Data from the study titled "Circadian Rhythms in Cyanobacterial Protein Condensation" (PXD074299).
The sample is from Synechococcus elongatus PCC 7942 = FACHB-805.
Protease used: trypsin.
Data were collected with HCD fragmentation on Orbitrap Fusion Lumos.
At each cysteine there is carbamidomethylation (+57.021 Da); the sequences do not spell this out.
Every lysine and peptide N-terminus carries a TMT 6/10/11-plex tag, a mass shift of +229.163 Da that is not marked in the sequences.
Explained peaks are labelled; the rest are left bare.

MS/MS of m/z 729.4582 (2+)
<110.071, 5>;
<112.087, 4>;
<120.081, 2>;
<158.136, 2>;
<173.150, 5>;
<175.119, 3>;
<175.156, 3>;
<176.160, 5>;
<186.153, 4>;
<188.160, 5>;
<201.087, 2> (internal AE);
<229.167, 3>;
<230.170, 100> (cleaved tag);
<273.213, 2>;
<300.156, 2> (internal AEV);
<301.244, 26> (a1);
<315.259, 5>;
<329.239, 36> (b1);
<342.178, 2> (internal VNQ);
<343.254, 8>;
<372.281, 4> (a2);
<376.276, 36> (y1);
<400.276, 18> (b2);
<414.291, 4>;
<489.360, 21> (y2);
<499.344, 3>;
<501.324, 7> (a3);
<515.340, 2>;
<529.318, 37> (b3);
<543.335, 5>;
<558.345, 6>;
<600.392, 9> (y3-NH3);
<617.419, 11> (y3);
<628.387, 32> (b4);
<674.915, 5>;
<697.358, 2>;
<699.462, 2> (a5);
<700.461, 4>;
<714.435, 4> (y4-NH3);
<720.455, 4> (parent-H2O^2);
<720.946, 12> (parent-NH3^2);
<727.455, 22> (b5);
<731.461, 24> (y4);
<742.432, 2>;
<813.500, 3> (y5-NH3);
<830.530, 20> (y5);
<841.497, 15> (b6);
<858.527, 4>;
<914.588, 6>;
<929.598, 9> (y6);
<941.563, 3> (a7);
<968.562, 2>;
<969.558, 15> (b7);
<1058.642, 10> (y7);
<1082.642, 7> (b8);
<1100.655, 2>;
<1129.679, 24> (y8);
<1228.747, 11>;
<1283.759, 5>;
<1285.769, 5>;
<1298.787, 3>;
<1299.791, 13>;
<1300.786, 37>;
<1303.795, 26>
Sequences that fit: {"VAEVVNQLK": 0.99}
Mods: only the fixed ones
Precursor error: -0.0 ppm
Intensity explained: 72%
Cleavages seen: 8 of 8
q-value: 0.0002
Neutral mass: 1456.902 Da